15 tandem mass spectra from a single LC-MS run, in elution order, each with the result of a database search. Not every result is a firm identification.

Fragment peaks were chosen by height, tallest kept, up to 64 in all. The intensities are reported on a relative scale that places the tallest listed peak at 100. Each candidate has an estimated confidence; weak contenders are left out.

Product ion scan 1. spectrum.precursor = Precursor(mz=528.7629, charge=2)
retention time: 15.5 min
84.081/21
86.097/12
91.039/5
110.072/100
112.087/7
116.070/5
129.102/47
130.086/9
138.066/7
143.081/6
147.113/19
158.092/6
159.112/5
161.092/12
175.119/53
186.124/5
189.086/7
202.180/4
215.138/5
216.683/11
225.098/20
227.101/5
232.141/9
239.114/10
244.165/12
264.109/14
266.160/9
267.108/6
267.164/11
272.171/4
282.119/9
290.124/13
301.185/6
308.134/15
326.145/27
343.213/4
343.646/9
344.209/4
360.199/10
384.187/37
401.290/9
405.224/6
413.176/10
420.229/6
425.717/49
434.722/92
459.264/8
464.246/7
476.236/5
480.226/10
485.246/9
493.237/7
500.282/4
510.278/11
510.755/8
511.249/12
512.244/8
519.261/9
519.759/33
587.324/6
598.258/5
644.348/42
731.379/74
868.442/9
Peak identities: 175.119 -> y1, 232.141 -> y2, 360.199 -> y3, 459.264 -> y4, 587.324 -> y5, 644.348 -> y6, 731.379 -> y7, 868.442 -> y8, 434.722 -> y8(2+), 485.246 -> y9(2+), 189.086 -> b2, 326.145 -> b3, 413.176 -> b4, 598.258 -> b6, 158.092 -> y1-NH3, 425.717 -> y8-H2O(2+), 476.236 -> y9-H2O(2+), 308.134 -> b3-H2O, 161.092 -> a2, 519.759 -> p-H2O(2+), 225.098 -> int HS, 239.114 -> int TH, 264.109 -> int HSG-H2O, 282.119 -> int HSG, 110.072 -> immonium H, 112.087 -> immonium R-NH3
ID: STHSGQVQGR
Confidence in the match: 99%
Other candidates: none in contention
Mass error: +0.4 ppm | Explained intensity: 63% | Protein: Carboxylic ester hydrolase (Ces2g, E9PV38) | Protein positions: 37-46 | Taxon: Mus musculus

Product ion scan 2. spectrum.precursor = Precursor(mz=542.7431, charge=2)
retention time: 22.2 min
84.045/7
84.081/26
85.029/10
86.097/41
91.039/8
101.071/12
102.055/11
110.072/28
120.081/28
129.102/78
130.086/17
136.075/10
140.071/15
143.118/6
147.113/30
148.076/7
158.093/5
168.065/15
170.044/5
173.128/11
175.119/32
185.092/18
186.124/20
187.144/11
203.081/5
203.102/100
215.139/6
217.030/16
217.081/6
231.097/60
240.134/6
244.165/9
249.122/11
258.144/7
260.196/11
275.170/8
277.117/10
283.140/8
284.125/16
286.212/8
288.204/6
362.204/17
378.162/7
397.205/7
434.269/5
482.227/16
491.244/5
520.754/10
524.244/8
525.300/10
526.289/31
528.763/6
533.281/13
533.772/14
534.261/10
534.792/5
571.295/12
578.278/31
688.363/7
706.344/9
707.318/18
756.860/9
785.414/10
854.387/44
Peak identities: 147.113 -> y1, 275.170 -> y2, 362.204 -> y3, 491.244 -> y4, 578.278 -> y5, 707.318 -> y6, 854.387 -> y7, 231.097 -> b2, 378.162 -> b3, 129.102 -> y1-H2O, 130.086 -> y1-NH3, 258.144 -> y2-NH3, 203.102 -> a2, 84.045 -> immonium E-H2O, 84.081 -> immonium K-NH3, 101.071 -> immonium Q, 102.055 -> immonium E, 120.081 -> immonium F
ID: TEFESESQK
Confidence in the match: 99%
Other candidates: none in contention
Mass error: -0.4 ppm | Explained intensity: 48% | Protein: Melanoma inhibitory activity protein 2 (Mia2, Q91ZV0) | Protein positions: 964-972 | Taxon: Mus musculus

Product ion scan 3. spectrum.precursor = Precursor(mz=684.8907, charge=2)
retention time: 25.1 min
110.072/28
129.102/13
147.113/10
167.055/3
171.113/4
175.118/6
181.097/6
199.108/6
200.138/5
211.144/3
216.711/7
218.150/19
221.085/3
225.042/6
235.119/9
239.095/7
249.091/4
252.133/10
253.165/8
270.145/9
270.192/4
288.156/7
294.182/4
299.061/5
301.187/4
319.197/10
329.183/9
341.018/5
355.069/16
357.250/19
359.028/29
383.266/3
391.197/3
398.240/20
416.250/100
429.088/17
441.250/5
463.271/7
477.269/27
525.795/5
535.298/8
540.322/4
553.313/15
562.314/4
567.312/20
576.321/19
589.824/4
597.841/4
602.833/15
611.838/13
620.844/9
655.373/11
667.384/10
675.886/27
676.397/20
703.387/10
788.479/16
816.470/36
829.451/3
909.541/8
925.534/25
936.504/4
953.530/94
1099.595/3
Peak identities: 147.113 -> y1, 218.150 -> y2, 319.197 -> y3, 416.250 -> y4, 553.313 -> y5, 829.451 -> y7, 1099.595 -> y10, 270.192 -> b2, 540.322 -> b5, 703.387 -> b6, 816.470 -> b7, 953.530 -> b8, 477.269 -> b8(2+), 525.795 -> b9(2+), 576.321 -> b10(2+), 611.838 -> b11(2+), 129.102 -> y1-H2O, 200.138 -> y2-H2O, 301.187 -> y3-H2O, 398.240 -> y4-H2O, 535.298 -> y5-H2O, 253.165 -> b2-NH3, 936.504 -> b8-NH3, 567.312 -> b10-H2O(2+), 602.833 -> b11-H2O(2+), 788.479 -> a7, 925.534 -> a8, 675.886 -> p-H2O(2+), 171.113 -> int PT-CO, 181.097 -> int PT-H2O, 199.108 -> int PT, 235.119 -> int HP, 252.133 -> int PTA-H2O, 270.145 -> int PTA, 110.072 -> immonium H
ID: IRGNVYIHPTAK
Confidence in the match: 99%
Other candidates: none in contention
Mass error: -0.4 ppm | Explained intensity: 72% | Protein: Mannose-1-phosphate guanylyltransferase regulatory subunit alpha (Gmppa, Q922H4) | Protein positions: 283-294 | Taxon: Mus musculus

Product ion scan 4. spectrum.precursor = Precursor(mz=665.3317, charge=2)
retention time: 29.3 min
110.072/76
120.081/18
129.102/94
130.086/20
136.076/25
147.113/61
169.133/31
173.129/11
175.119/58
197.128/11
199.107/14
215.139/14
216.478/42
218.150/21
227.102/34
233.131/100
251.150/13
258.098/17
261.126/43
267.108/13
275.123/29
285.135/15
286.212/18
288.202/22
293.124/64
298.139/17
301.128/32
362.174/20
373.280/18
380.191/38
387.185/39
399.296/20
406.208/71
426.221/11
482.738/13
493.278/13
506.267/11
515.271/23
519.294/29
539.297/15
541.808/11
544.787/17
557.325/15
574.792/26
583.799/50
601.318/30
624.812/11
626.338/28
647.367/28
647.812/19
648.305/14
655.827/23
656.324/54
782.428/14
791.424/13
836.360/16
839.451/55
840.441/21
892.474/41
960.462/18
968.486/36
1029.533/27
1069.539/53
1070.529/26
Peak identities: 175.119 -> y1, 426.221 -> y3, 539.297 -> y4, 626.338 -> y5, 782.428 -> y7, 839.451 -> y8, 968.486 -> y9, 1069.539 -> y10, 261.126 -> b2, 362.174 -> b3, 197.128 -> b2-CH4SO, 840.441 -> b9-CH4SO, 233.131 -> a2, 656.324 -> p-H2O(2+), 110.072 -> immonium H
ID: M(+15.99)ITEGGVSINHR
Confidence in the match: 99%
Other candidates: none in contention
Mass error: -1.4 ppm | Explained intensity: 32% | Protein: Tyrosine--tRNA ligase, mitochondrial (Yars2, Q8BYL4) | Protein positions: 423-434 | Taxon: Mus musculus

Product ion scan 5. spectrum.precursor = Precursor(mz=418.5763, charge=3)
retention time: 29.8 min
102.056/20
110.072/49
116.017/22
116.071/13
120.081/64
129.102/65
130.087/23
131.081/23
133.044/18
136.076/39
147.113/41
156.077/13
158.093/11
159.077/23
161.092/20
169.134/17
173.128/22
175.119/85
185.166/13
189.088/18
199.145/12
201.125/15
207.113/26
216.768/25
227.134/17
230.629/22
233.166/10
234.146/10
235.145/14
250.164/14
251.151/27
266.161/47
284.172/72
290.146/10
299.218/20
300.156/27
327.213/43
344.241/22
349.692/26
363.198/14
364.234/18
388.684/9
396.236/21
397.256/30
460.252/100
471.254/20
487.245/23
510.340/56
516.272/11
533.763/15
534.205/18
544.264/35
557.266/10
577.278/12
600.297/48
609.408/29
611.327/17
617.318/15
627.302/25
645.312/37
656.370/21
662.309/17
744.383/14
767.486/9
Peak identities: 147.113 -> y1, 284.172 -> y2, 397.256 -> y3, 510.340 -> y4, 609.408 -> y5, 327.213 -> b3, 487.245 -> b4, 544.264 -> b5, 645.312 -> b6, 744.383 -> b7, 129.102 -> y1-H2O, 130.087 -> y1-NH3, 266.161 -> y2-H2O, 627.302 -> b6-H2O, 299.218 -> a3, 516.272 -> a5, 617.318 -> a6, 364.234 -> int LIH, 110.072 -> immonium H, 133.044 -> immonium C(cam)
ID: RGLC(+57.02)GTVLIHK
Confidence in the match: 99%
Other candidates: none in contention
Mass error: -0.3 ppm | Explained intensity: 40% | Protein: Triokinase/FMN cyclase (Tkfc, Q8VC30) | Protein positions: 152-162 | Taxon: Mus musculus

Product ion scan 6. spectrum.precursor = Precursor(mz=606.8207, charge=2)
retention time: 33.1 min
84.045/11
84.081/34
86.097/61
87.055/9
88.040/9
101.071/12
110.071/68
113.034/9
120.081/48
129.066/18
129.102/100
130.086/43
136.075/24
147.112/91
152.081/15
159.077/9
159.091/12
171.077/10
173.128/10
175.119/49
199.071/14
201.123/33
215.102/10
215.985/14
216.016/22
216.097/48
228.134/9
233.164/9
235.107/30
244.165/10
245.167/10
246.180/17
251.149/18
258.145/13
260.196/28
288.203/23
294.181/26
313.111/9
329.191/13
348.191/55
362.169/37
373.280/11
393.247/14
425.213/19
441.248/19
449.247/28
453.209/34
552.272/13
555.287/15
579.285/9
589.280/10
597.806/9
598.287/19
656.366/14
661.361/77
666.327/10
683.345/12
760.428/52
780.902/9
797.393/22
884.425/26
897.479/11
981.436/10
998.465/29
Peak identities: 175.119 -> y1, 661.361 -> y6, 760.428 -> y7, 897.479 -> y8, 449.247 -> y8(2+), 453.209 -> b4, 552.272 -> b5, 425.213 -> a4, 86.097 -> immonium L/I, 87.055 -> immonium N, 88.040 -> immonium D, 110.071 -> immonium H
ID: SDLHVGITNTR
Confidence in the match: 90%
Other candidates: none in contention
Mass error: +0.8 ppm | Explained intensity: 28% | Protein: Makorin, ring finger protein 2, opposite strand (Mkrn2os, D3Z393) | Protein positions: 79-89 | Taxon: Mus musculus
Likely co-fragmented peptide: TNNSNQNFFK, 2+, precursor 607.28. Ions: 147.112 -> y1, 216.097 -> b2, 294.181 -> y2, 441.248 -> y3, 555.287 -> y4, 683.345 -> y5, 797.393 -> y6, 884.425 -> y7, 998.465 -> y8

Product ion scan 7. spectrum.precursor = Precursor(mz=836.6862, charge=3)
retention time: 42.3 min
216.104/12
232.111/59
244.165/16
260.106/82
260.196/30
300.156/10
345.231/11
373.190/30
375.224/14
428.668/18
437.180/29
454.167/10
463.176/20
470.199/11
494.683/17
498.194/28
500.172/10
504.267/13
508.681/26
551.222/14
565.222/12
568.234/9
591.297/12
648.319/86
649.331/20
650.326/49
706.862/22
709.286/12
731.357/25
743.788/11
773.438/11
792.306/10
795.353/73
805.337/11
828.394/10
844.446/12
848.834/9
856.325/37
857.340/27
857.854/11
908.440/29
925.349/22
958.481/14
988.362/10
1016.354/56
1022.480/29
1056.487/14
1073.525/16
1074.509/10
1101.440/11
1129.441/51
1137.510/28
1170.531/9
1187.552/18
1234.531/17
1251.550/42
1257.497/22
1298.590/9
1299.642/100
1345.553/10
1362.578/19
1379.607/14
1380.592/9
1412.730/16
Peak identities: 260.196 -> y2, 375.224 -> y3, 504.267 -> y4, 591.297 -> y5, 648.319 -> y6, 795.353 -> y7, 908.440 -> y8, 1022.480 -> y9, 1137.510 -> y10, 1251.550 -> y11, 1379.607 -> y12, 498.194 -> b5, 709.286 -> b7, 856.325 -> b8, 428.668 -> b8(2+), 1016.354 -> b9, 508.681 -> b9(2+), 1129.441 -> b10, 565.222 -> b10(2+), 1257.497 -> b11, 743.788 -> b13(2+), 731.357 -> y7-CH4SO, 844.446 -> y8-CH4SO, 958.481 -> y9-CH4SO, 1187.552 -> y11-CH4SO, 1234.531 -> y11-NH3, 1362.578 -> y12-NH3, 500.172 -> b9-NH3(2+), 848.834 -> b15-NH3(2+), 470.199 -> a5, 988.362 -> a9, 1101.440 -> a10
ID: DGTSHPNM(+15.99)C(+57.02)LQNDNLM(+15.99)GSEDLK
Confidence in the match: 99%
Other candidates: none in contention
Mass error: +0.2 ppm | Explained intensity: 53% | Protein: Pyrethroid hydrolase Ces2e (Ces2e, Q8BK48) | Protein positions: 87-108 | Taxon: Mus musculus

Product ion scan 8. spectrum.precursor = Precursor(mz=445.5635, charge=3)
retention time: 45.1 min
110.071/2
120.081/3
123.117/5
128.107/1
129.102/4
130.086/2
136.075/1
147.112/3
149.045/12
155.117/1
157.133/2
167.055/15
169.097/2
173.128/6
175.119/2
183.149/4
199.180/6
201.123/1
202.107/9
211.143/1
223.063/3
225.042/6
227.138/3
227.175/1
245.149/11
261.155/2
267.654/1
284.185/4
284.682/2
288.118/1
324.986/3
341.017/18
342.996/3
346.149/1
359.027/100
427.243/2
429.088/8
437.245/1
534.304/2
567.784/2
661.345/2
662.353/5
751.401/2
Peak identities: 147.112 -> y1, 751.401 -> y7, 567.784 -> y10(2+), 201.123 -> b2, 129.102 -> y1-H2O, 130.086 -> y1-NH3, 173.128 -> a2, 110.071 -> immonium H, 120.081 -> immonium F
ID: TVM(+15.99)VHGFTLGEK
Confidence in the match: 90%
Other candidates: none in contention
Mass error: -1.0 ppm | Explained intensity: 9% | Protein: Isoleucine--tRNA ligase, mitochondrial (Iars2, Q8BIJ6) | Protein positions: 650-661 | Taxon: Mus musculus

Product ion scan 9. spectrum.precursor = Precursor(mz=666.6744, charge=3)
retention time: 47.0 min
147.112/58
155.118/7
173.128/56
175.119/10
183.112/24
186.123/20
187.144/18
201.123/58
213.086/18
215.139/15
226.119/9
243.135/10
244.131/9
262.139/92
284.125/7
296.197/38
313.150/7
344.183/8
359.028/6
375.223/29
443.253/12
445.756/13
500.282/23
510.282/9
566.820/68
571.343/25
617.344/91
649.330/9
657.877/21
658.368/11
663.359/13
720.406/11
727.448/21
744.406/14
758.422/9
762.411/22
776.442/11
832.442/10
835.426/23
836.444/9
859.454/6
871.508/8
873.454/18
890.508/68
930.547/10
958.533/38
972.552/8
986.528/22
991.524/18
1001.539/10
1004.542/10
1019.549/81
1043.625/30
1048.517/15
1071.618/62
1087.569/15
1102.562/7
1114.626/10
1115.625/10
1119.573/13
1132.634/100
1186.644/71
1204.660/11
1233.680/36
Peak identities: 175.119 -> y1, 500.282 -> y4, 663.359 -> b5, 776.442 -> b6, 758.422 -> b6-H2O
ID: RPYVFIYNSDKDPVER
Confidence in the match: 90%
Other candidates: none in contention
Mass error: +0.3 ppm | Explained intensity: 4% | Protein: Kinesin-like protein KIF1B (Kif1b, Q60575) | Protein positions: 1727-1742 | Taxon: Mus musculus

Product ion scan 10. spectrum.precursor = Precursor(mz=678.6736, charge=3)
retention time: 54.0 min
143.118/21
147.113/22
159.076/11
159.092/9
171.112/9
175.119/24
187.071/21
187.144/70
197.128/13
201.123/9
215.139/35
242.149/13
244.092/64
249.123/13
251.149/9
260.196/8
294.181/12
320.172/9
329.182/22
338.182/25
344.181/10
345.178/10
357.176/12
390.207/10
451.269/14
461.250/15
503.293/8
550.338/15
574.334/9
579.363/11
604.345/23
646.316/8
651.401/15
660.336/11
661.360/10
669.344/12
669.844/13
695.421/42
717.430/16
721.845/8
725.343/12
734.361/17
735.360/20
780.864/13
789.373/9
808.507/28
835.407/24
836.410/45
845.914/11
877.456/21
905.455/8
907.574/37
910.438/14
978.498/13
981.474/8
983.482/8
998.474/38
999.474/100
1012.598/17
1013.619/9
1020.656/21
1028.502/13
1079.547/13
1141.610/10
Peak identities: 147.113 -> y1, 260.196 -> y2, 646.316 -> y10(2+), 725.343 -> y12(2+), 789.373 -> y13(2+), 845.914 -> y14(2+), 910.438 -> y15(2+), 215.139 -> b2, 344.181 -> b3, 780.864 -> y13-NH3(2+), 197.128 -> b2-H2O, 187.144 -> a2, 159.092 -> immonium W
ID: TLELQASSEQDKEEWIK
Confidence in the match: 90%
Other candidates: none in contention
Mass error: +1.8 ppm | Explained intensity: 20% | Protein: FYVE, RhoGEF and PH domain-containing protein 4 (Fgd4, Q91ZT5) | Protein positions: 498-514 | Taxon: Mus musculus
Likely co-fragmented peptide: DAGIYTC(+57.02)IATNR, 2+, precursor 677.83. Ions: 175.119 -> y1, 187.071 -> b2, 244.092 -> b3, 357.176 -> b4, 390.207 -> y3, 461.250 -> y4, 574.334 -> y5, 734.361 -> y6, 835.407 -> y7, 998.474 -> y8

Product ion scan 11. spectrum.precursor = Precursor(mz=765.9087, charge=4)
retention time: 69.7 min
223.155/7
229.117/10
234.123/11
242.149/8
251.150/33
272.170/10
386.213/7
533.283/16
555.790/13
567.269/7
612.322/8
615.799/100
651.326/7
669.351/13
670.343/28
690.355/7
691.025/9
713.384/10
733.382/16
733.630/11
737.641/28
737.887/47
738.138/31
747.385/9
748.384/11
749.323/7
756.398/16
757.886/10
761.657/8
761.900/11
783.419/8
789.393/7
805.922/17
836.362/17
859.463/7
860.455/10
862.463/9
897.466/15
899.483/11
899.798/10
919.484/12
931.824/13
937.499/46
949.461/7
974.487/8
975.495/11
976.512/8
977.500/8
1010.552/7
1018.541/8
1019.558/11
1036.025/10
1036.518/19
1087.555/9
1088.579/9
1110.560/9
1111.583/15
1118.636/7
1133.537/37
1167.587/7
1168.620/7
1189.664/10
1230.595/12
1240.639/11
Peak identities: 272.170 -> y2, 386.213 -> y3, 533.283 -> y4, 670.343 -> y5, 783.419 -> y6, 897.466 -> y7, 1010.552 -> y8, 1111.583 -> y9, 1240.639 -> y10, 713.384 -> y12(2+), 805.922 -> y14(2+), 862.463 -> y15(2+), 919.484 -> y16(2+), 899.483 -> y23(3+), 937.499 -> y24(3+), 737.641 -> y25(4+), 251.150 -> b2, 1110.560 -> b9, 555.790 -> b9(2+), 612.322 -> b10(2+), 669.351 -> b11(2+), 975.495 -> b17(2+), 223.155 -> a2, 761.657 -> p-NH3(4+), 737.887 -> y25(4+) M+1, 738.138 -> y25(4+) M+2
ID: IHNDVDRFLINLGQGKETLNLHFNPR
Confidence in the match: 99%
Other candidates: none in contention
Mass error: +0.1 ppm | Explained intensity: 46% | Protein: Galectin-2 (Lgals2, Q9CQW5) | Protein positions: 24-49 | Taxon: Mus musculus

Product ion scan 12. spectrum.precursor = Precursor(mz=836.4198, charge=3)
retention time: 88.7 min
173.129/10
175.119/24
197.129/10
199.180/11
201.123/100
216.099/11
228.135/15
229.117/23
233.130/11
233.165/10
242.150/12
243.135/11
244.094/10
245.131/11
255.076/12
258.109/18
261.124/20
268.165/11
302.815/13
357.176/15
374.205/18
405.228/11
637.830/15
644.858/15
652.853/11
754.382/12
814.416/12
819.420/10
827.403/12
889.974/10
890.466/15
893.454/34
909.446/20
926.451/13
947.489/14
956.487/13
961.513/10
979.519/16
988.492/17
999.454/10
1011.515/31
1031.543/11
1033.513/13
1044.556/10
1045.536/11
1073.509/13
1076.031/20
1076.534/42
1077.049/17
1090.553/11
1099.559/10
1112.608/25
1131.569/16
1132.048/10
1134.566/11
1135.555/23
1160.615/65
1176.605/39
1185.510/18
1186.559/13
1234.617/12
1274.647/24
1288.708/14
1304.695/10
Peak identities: 175.119 -> y1, 405.228 -> y3, 893.454 -> y7, 1160.615 -> y10, 1288.708 -> y11, 644.858 -> y11(2+), 889.974 -> y15(2+), 947.489 -> y16(2+), 1011.515 -> y18(2+), 1076.031 -> y19(2+), 229.117 -> b2, 357.176 -> b3, 979.519 -> y18-CH4SO(2+), 201.123 -> a2, 244.094 -> int GAD, 258.109 -> int EGA, 268.165 -> int PGL, 374.205 -> int LPY, 1076.534 -> y19(2+) M+1
ID: DIQEGADM(+15.99)LMVKPGLPYLDMVR
Confidence in the match: 50%
Other candidates: DIQEGADMLM(+15.99)VKPGLPYLDMVR, probability 35%
The fragments leave the site open.
Protein: Delta-aminolevulinic acid dehydratase (Alad, P10518) | Protein positions: 241-262 | Taxon: Mus musculus

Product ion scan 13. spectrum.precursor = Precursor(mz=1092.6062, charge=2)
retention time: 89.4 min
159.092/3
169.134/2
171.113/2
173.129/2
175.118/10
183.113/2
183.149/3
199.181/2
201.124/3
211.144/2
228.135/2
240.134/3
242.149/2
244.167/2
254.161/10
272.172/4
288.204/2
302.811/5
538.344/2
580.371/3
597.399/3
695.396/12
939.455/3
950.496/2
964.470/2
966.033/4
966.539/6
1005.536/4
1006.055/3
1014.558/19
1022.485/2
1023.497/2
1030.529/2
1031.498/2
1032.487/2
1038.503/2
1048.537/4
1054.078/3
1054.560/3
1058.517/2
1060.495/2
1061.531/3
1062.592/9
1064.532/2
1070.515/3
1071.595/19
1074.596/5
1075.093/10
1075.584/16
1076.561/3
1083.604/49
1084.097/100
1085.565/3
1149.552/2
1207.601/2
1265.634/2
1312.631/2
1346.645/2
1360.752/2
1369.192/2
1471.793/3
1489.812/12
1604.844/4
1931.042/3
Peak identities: 175.118 -> y1, 1360.752 -> y11, 1489.812 -> y12, 1604.844 -> y13, 1931.042 -> y16, 966.033 -> y16(2+), 1014.558 -> y17(2+), 254.161 -> b2, 580.371 -> b5, 695.396 -> b6, 1005.536 -> b17(2+), 1471.793 -> y12-H2O, 1006.055 -> y17-NH3(2+), 1083.604 -> p-H2O(2+), 1084.097 -> p-NH3(2+), 171.113 -> int GL, 242.149 -> int QL, 159.092 -> immonium W, 966.539 -> y16(2+) M+1
ID: RPGLRDELFSQLVAQLWR
Confidence in the match: 90%
Other candidates: none in contention
Mass error: +0.7 ppm | Explained intensity: 62% | Protein: Myosin XVB (Myo15b, I7HPW8) | Protein positions: 1547-1564 | Taxon: Mus musculus

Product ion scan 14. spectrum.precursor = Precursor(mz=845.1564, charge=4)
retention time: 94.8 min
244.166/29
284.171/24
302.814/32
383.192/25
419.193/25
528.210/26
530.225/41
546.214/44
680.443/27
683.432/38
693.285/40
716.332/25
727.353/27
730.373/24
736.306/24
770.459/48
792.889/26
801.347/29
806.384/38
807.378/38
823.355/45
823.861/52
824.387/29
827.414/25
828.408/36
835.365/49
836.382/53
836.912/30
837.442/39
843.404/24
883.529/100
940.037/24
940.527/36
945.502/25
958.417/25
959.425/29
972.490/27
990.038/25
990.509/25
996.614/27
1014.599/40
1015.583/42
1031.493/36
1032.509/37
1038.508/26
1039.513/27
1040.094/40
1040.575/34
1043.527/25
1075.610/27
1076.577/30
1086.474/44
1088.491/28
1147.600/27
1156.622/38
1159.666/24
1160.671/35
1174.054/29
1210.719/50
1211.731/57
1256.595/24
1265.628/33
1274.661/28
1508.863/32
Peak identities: 284.171 -> y2, 680.443 -> y6, 1274.661 -> y11, 1038.508 -> y18(2+), 1174.054 -> y21(2+), 736.306 -> b6, 835.365 -> b7, 1031.493 -> b9, 807.378 -> a7
ID: IEAM(+15.99)QM(+15.99)VPVPSSTFGSFFDGDC(+57.02)YVVLAIHK
Confidence in the match: 60%
Other candidates: other, probability 40%

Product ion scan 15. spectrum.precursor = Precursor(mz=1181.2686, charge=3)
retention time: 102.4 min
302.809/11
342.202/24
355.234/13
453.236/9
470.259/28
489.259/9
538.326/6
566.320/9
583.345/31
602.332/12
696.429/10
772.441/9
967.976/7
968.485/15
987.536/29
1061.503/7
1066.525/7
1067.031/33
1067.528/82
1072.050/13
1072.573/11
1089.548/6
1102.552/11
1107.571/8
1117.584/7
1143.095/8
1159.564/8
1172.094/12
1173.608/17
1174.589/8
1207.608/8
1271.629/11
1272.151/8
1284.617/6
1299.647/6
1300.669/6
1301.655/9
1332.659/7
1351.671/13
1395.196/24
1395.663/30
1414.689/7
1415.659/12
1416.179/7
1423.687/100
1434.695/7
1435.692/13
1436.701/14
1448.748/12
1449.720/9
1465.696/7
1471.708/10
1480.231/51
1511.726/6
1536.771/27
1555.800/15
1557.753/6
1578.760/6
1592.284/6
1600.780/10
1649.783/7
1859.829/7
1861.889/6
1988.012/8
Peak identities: 489.259 -> y3, 602.332 -> y4, 772.441 -> y6, 987.536 -> y8, 1102.552 -> y9, 1173.608 -> y10, 1301.655 -> y11, 1448.748 -> y12, 1072.050 -> y18(2+), 1107.571 -> y19(2+), 1143.095 -> y20(2+), 1207.608 -> y21(2+), 1271.629 -> y22(2+), 1351.671 -> y23(2+), 1395.196 -> y24(2+), 1423.687 -> y25(2+), 1480.231 -> y26(2+), 1536.771 -> y27(2+), 1600.780 -> y28(2+), 1067.528 -> y28(3+), 342.202 -> b3, 470.259 -> b4, 583.345 -> b5, 696.429 -> b6, 1555.800 -> b14, 1284.617 -> y11-NH3, 1414.689 -> y25-H2O(2+), 1471.708 -> y26-NH3(2+), 1592.284 -> y28-NH3(2+), 453.236 -> b4-NH3, 566.320 -> b5-NH3, 355.234 -> int LLQ
ID: DLLQLLGSC(+57.02)QEAARPQLAEFQADSQGLLWQR
Confidence in the match: 99%
Other candidates: none in contention
Mass error: +1.6 ppm | Explained intensity: 67% | Protein: UMP-CMP kinase 2, mitochondrial (Cmpk2, Q3U5Q7) | Protein positions: 145-175 | Taxon: Mus musculus

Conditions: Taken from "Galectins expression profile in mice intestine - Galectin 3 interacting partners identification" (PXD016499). Sample from Mus musculus. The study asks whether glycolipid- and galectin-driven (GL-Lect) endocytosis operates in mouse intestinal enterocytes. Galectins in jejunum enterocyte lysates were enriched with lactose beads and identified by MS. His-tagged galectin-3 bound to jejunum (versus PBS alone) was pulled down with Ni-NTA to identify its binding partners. Experimental condition: strain: C57BL/6; material: jejunum enterocytes. The digest was prepared with trypsin. Fragmentation by HCD.